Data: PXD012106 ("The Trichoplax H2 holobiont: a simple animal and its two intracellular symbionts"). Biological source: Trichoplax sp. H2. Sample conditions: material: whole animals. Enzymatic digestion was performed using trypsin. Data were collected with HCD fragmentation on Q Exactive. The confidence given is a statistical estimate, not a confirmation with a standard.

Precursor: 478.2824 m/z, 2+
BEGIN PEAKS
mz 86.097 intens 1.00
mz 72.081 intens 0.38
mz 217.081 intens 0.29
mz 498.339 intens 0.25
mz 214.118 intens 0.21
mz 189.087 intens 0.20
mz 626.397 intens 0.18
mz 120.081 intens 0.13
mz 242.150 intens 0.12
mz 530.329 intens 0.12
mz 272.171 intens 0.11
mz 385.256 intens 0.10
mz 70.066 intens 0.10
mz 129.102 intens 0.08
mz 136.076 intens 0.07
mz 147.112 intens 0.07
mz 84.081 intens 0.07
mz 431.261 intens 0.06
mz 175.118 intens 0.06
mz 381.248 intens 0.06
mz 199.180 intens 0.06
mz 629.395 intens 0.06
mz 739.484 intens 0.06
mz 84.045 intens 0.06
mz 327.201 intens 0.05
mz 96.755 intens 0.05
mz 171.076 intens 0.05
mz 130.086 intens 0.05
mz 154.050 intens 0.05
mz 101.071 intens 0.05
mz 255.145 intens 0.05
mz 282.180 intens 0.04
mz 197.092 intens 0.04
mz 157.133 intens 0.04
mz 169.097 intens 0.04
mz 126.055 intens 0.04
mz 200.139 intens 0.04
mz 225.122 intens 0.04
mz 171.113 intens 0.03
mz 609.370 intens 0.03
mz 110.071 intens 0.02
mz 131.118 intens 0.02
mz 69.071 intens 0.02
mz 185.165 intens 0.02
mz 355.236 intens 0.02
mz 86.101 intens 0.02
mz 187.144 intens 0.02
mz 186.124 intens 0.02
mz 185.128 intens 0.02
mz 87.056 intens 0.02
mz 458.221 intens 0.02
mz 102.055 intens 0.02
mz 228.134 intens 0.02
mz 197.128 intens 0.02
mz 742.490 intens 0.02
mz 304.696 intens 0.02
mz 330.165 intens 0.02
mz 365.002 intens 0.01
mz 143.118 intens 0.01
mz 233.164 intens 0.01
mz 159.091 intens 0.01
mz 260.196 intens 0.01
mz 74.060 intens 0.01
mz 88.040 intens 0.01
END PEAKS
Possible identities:
1. SEIQILPR: 0.99
Mods: none | Theoretical neutral mass: 954.5498 Da | Mass error: +0.4 ppm | Share of listed intensity explained: 54% | Backbone bonds with an ion: 6 of 7 | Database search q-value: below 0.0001
Peak identities: {"imm. L/I": 86.097, "b2+": 217.081, "y4+": 498.339, "a2+": 189.087, "y5+": 626.397, "int(IQ)": 242.150, "y2+": 272.171, "y3+": 385.256, "imm. P": 70.066, "y1+": 175.118, "y6+": 739.484, "imm. E-H2O": 84.045, "imm. Q": 101.071, "y2-NH3+": 255.145, "y5-NH3+": 609.370, "int(IQI)": 355.236, "b4+": 458.221, "imm. E": 102.055, "b3+": 330.165}
Probably mixed in: VNLVVGNLK (2+), giving y1+ 147.112, b2+ 214.118, y2+ 260.196, b3+ 327.201, y4+ 431.261, y5+ 530.329, y6+ 629.395